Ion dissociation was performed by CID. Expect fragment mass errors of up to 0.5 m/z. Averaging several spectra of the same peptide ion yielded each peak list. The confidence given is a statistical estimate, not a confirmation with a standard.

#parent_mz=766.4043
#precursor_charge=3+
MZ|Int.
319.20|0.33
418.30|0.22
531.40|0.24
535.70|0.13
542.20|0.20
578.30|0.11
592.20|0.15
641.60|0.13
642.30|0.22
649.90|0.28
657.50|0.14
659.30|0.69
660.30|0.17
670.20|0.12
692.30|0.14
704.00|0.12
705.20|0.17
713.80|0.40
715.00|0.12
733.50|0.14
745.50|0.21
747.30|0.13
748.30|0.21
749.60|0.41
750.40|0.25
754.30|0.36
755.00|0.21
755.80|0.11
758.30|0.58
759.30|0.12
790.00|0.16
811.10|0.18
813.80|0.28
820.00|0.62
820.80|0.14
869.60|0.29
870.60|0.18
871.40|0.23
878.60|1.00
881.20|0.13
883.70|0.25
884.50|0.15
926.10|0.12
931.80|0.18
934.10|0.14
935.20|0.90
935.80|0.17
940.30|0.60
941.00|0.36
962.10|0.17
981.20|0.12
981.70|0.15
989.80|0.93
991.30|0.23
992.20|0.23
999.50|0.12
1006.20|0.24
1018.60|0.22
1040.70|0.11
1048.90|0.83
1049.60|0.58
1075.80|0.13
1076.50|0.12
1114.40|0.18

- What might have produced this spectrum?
  AEDLLEQDRIDQLVQLVGDK
Conf.: 0.99

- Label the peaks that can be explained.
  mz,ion
319.20,y3
418.30,y4
531.40,y5
535.70,b9^2
542.20,b5
592.20,b10^2
642.30,y6-NH3
649.90,b11^2
659.30,y6
660.30,y6 isotope
692.30,y12^2
713.80,b12^2
749.60,y13^2
758.30,y7
759.30,y7 isotope
813.80,y14^2
820.00,b14^2
871.40,y8
878.60,y15^2
935.20,y16^2
940.30,b16^2
989.80,b17^2
999.50,y9
1018.60,b18^2
1048.90,y18^2
1114.40,y10

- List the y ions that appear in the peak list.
  y3, y4, y5, y6, y7, y8, y9, y10, y12, y13, y14, y15, y16 and y18.

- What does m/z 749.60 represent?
  Peak m/z 749.60 -> y13^2: the last 13 residues (DRIDQLVQLVGDK), charge 2+.

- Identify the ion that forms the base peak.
  It is y15^2 at m/z 878.60: the last 15 residues (EQDRIDQLVQLVGDK), charge 2+.